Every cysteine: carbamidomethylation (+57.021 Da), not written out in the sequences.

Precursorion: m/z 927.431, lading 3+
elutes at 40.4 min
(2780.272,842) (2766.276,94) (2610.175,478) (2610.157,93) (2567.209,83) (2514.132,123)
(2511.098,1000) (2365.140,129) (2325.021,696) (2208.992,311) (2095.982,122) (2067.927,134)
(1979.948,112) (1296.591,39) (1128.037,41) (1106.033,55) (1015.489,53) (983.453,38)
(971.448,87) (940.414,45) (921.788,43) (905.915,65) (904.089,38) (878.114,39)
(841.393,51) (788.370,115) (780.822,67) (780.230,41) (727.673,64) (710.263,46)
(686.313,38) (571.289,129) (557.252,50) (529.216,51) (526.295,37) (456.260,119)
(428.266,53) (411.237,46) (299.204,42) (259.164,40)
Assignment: no confident match

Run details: Sample species: Caulobacter vibrioides NA1000. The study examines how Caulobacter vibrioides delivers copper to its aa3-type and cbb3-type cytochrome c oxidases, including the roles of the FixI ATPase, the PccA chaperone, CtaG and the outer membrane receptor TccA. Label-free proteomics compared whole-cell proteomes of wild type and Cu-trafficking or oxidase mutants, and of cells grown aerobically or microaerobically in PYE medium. Conditions of this sample: strain: NA1000; material: whole cells. Proteins were proteolysed with trypsin. Instrument = timsTOF Pro.